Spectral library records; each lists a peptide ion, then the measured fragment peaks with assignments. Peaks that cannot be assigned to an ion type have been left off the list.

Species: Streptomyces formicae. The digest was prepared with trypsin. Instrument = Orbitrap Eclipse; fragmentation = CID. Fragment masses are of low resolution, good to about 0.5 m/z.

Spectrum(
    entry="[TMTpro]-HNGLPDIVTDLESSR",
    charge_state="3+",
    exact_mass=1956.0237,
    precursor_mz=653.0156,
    ms2={307.15: (55, "b3^2+"), 363.66: (55, "b4^2+"), 469.69: (22, "b6^2+"), 526.38: (35, "b7^2+"), 575.84: (35, "b8^2+"), 613.43: (22, "b3"), 616.26: (82, "y11^2+"), 626.71: (20, "b9^2+"), 701.42: (21, "y13^2+"), 726.42: (100, "b4"), 727.41: (43, "b4 13C"), 807.26: (24, "y7"), 906.44: (35, "y8"), 921.49: (57, "b6-17"), 1231.63: (46, "y11")}
)
Estimated probability: 0.99

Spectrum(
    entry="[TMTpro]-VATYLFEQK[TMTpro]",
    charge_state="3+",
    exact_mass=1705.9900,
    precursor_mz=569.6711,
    ms2={290.14: (19, "y2^2+"), 354.64: (16, "y3^2+"), 361.24: (4, "b4-18^2+"), 370.18: (4, "b4^2+"), 419.23: (7, "y4-18^2+"), 426.69: (53, "b5^2+"), 428.21: (30, "y4^2+"), 451.29: (100, "y1"), 452.24: (10, "y1 13C"), 484.73: (5, "y5^2+"), 500.26: (89, "b6^2+"), 555.79: (7, "b7-18^2+"), 558.29: (5, "b3-18"), 561.33: (6, "y2-18"), 562.32: (13, "y2-17"), 563.17: (3, "y2-17 13C"), 576.37: (6, "b3"), 579.36: (60, "y2"), 580.22: (12, "y2 13C"), 628.77: (8, "b8^2+"), 690.32: (6, "y3-18"), 708.44: (25, "y3"), 709.29: (5, "y3 13C"), 739.35: (29, "b4"), 740.25: (5, "b4 13C"), 852.49: (90, "b5"), 853.44: (24, "b5 13C"), 855.44: (8, "y4"), 999.59: (27, "b6"), 1000.50: (14, "b6 13C"), 1128.54: (10, "b7"), 1129.60: (5, "b7 13C")}
)
Estimated probability: 0.99

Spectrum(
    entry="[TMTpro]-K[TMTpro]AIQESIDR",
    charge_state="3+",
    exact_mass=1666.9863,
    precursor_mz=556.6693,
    ms2={175.13: (9, "y1"), 369.23: (5, "b1^2+"), 404.75: (7, "b2^2+"), 461.41: (11, "b3^2+"), 490.26: (14, "y4"), 525.41: (15, "b4^2+"), 550.65: (35, "p-18^3+"), 589.86: (16, "b5^2+"), 633.35: (12, "b6^2+"), 690.14: (5, "b7^2+"), 747.60: (100, "b8^2+"), 931.40: (6, "y8")}
)
Estimated probability: 0.99